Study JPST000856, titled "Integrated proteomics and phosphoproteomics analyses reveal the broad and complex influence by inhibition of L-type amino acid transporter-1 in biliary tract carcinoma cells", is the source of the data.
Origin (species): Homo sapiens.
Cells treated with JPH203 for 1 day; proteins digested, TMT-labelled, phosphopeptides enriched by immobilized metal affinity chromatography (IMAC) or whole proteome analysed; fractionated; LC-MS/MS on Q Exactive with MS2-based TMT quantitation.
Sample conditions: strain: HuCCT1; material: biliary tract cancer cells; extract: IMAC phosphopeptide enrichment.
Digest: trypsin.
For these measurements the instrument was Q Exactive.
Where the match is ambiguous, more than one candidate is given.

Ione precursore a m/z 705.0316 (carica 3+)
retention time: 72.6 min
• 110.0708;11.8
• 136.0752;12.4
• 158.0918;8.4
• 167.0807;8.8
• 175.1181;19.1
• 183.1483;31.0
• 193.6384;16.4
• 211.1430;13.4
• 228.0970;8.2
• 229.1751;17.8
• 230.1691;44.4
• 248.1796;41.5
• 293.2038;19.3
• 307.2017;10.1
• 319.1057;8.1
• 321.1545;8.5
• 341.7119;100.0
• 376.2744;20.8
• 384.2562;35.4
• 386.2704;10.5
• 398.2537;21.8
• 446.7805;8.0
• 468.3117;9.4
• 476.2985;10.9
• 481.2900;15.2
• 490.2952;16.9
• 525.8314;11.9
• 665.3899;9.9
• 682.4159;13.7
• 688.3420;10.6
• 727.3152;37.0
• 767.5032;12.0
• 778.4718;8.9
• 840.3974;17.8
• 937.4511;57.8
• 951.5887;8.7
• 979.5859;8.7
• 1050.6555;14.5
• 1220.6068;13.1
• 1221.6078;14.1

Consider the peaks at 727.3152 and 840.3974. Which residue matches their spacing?
Observed difference: 113.0822. Matching residue: leucine or isoleucine (L/I). Residue mass: 113.0841.

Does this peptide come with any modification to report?
Yes, the peptide has a TMT 6/10/11-plex tag on the N-terminus, phosphorylation on S4 and carbamidomethylation on C12.

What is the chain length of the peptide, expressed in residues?
The peptide is 16 residues long.

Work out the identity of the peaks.
y(1)+ (175.1181), y(6)+ (727.3152), y(7)+ (840.3974), y(8)+ (937.4511), y(11)+ (1220.6068), b(1)+ (386.2704), b(1)++ (193.6384), b(3)++ (307.2017), y(1)-NH3+ (158.0918), y(2)-NH3+ (321.1545), b(2)-NH3+ (468.3117), b(4)-H3PO4+ (682.4159), b(4)-H3PO4++ (341.7119), b(5)-H3PO4++ (398.2537), b(6)-H3PO4++ (446.7805), b(7)-H3PO4+ (979.5859), b(7)-H3PO4++ (490.2952), internal LP-CO (183.1483), internal LP (211.1430), internal SC[Carbamidomethyl]A (319.1057), imm Y (136.0752), intact tag (230.1691), y(11)+ M+1 (1221.6078)

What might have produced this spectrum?
* [TMT6plex]-RVQS[Phospho]LPSVPLSC[Carbamidomethyl]AAYR, probability 0.99

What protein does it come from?
Patatin-like phospholipase domain-containing protein 2 (PNPLA2, Q96AD5), residues 401 to 416.

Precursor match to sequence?
m/z calculated: 705.0324. Resulting error: -1.1 ppm.

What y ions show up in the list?
y1, y6, y7, y8 and y11.